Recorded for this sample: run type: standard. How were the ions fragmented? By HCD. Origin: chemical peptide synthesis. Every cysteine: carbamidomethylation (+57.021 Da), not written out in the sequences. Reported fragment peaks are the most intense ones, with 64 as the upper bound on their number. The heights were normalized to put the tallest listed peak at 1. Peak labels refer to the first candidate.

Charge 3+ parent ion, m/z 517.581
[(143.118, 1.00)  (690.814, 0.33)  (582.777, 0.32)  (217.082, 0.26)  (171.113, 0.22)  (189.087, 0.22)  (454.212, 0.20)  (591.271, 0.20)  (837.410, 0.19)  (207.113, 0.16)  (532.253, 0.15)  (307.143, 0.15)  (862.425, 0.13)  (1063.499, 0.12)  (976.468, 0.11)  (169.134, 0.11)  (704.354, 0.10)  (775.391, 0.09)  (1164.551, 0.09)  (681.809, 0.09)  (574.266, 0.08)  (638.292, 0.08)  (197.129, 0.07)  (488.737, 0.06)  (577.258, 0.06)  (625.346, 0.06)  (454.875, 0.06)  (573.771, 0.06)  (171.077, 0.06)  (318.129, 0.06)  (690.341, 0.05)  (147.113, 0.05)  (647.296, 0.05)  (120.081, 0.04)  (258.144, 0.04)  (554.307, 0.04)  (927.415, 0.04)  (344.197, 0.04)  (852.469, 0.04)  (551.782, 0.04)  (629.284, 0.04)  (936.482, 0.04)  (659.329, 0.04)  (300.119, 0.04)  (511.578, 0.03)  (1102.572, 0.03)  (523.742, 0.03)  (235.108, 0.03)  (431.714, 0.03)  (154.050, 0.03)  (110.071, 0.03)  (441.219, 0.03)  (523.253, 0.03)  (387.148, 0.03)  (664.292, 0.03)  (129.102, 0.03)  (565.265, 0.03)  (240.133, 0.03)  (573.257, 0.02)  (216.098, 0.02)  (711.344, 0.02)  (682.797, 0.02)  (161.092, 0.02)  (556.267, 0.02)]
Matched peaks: 110.071 imm(H), 120.081 imm(F), 129.102 y1-H2O, 143.118 a2, 147.113 y1, 161.092 int(TS-CO), 171.077 int(TS-H2O), 171.113 b2, 189.087 int(TS), 217.082 int(SE), 240.133 b3-H2O, 258.144 b3, 300.119 int(SET-H2O), 307.143 y2, 318.129 int(SET), 431.714 y7²⁺, 454.212 y3, 488.737 y8²⁺, 511.578 precursor-H2O³⁺, 523.253 y9-H2O²⁺, 523.742 y9-NH3²⁺, 532.253 y9²⁺, 573.257 y4-H2O, 573.771 y10-H2O²⁺, 574.266 y10-NH3²⁺, 582.777 y10²⁺, 591.271 y4, 638.292 y11-H2O²⁺, 647.296 y11²⁺, 681.809 y12-H2O²⁺, 690.814 y12²⁺, 704.354 y5, 775.391 y6, 862.425 y7, 976.468 y8, 1063.499 y9, 1164.551 y10
Match: GISETSNSALHFCK - 0.99
Chemical formula: C65H103N19O23S
Share of listed intensity explained: 77%
Cleavages seen: 12 of 13
Neutral mass: 1549.721 Da